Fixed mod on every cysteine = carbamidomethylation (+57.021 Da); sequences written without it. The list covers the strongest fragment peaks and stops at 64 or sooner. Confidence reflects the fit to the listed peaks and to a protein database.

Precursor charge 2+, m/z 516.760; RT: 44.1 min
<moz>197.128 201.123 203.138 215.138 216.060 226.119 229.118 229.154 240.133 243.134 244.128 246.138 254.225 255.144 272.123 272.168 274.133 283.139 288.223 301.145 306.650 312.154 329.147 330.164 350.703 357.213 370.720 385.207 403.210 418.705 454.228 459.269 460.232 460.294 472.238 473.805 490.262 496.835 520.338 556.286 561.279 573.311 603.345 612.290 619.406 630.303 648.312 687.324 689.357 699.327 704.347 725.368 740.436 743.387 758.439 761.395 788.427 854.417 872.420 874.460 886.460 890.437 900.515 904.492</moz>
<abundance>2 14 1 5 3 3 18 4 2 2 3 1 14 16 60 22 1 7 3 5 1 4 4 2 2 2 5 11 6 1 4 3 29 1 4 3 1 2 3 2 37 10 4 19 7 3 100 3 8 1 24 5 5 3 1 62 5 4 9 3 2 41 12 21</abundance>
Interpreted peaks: 272.168 -> y2 | 403.210 -> y3 | 460.232 -> y4 | 561.279 -> y5 | 648.312 -> y6 | 761.395 -> y7 | 890.437 -> y8 | 272.123 -> b2 | 385.207 -> b3 | 472.238 -> b4 | 630.303 -> b6 | 255.144 -> y2-NH3 | 743.387 -> y7-H2O | 872.420 -> y8-H2O | 454.228 -> b4-H2O | 612.290 -> b6-H2O | 244.128 -> a2 | 357.213 -> a3 | 201.123 -> internal LS | 215.138 -> internal EL-CO | 243.134 -> internal EL | 312.154 -> internal ELS-H2O | 330.164 -> internal ELS
Top candidate: [Carbamyl]-VELSTGMPR - 0.99
Matched intensity: 69%
Protein match: Serine/arginine-rich splicing factor 7 (SRSF7, Q16629)
Species: Homo sapiens
Residues whose order the peaks leave open: P8-R9

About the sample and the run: The sample was obtained from Homo sapiens. Recorded for this sample: strain: BT-474; material: cultured breast cancer cells; extract: full proteome, hydrophilic strong anion exchange fractionation; fraction: 5. Digest: trypsin. How were the ions fragmented? By HCD.